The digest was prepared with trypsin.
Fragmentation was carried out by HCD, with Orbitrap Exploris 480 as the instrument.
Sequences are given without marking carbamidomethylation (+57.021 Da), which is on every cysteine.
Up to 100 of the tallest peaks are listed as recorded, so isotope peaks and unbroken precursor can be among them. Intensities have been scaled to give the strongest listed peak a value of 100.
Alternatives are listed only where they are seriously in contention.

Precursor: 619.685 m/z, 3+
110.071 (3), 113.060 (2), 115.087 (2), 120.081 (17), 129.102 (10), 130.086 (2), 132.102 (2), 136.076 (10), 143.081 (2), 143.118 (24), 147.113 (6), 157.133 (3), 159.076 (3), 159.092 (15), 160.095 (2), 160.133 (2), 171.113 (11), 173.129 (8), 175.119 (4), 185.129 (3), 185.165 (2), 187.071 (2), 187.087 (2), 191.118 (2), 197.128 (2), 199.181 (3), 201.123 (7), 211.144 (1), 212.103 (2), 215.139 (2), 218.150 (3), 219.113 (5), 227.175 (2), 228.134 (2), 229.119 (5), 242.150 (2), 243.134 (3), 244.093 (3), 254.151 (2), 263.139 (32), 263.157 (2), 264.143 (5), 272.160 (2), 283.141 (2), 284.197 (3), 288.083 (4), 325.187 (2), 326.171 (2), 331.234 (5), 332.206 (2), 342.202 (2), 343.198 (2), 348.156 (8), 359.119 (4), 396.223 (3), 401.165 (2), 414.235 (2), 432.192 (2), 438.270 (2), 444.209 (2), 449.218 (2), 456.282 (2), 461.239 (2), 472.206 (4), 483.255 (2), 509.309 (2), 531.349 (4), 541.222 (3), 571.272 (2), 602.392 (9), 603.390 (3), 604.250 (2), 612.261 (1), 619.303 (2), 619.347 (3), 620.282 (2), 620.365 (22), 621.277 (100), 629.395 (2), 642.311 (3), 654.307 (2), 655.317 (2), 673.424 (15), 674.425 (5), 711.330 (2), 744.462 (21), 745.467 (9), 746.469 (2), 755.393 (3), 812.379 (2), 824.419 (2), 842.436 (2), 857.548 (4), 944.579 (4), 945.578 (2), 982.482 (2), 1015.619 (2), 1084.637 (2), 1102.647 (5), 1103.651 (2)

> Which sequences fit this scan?
GIIDGDALSASIAAASILAK (confidence 0.99)

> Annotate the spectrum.
y1-H2O: 129.102
y1-NH3: 130.086
a2: 143.118
y1: 147.113
b2: 171.113
y2-NH3: 201.123
y2: 218.150
internal-GDA: 244.093
internal-ALS-H2O: 254.151
internal-ALS: 272.160
b3: 284.197
internal-DGD: 288.083
y3: 331.234
internal-IID: 342.202
internal-ALSA: 343.198
internal-DGDA: 359.119
internal-IDGD: 401.165
y5: 531.349
b6: 571.272
y6: 602.392
y6 13C: 603.390
b7: 642.311
y7: 673.424
y7 13C: 674.425
y8: 744.462
y8 13C: 745.467
y8 13C2: 746.469
b8: 755.393
b9-H2O: 824.419
y9: 857.548
y10: 944.579
y10 13C: 945.578
b11-H2O: 982.482
y11: 1015.619
y12-H2O: 1084.637
y12: 1102.647
y12 13C: 1103.651

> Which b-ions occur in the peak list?
b2, b3, b6, b7 and b8.

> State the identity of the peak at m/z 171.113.
For m/z 171.113, the assignment is b2: the first 2 residues (GI), charge 1+.

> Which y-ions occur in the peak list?
y1, y2, y3, y5, y6, y7, y8, y9, y10, y11 and y12.

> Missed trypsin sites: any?
Missed cleavages: none.